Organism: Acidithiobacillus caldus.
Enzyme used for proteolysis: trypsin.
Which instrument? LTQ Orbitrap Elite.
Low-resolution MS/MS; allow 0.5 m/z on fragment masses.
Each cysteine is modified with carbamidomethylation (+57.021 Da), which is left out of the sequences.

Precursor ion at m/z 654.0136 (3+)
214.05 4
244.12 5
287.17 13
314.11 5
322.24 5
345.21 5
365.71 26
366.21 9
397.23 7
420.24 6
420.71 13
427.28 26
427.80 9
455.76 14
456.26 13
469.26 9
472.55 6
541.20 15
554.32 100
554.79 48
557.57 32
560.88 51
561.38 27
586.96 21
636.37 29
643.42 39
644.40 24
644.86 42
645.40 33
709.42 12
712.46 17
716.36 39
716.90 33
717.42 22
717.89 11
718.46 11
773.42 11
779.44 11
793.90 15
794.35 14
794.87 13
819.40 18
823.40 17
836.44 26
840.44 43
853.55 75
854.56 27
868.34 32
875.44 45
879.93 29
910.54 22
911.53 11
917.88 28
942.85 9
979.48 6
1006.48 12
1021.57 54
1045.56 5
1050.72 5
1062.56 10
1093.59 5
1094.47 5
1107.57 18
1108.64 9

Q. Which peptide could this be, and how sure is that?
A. REDAAPEAPLGPLPSNGLR, 0.99

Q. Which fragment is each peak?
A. y6++ at 322.24, y3+ at 345.21, b8++ at 420.71, y8++ at 427.28, y9++ at 455.76, b9++ at 469.26, b11++ at 554.32, y11++ at 560.88, y6+ at 643.42, y14++ at 709.42, b8-NH3+ at 823.40, b8+ at 840.44, y8+ at 853.55, y8+ iso1 at 854.56, y9+ at 910.54, y9+ iso1 at 911.53, b10+ at 1050.72, b11+ at 1107.57, b11+ iso1 at 1108.64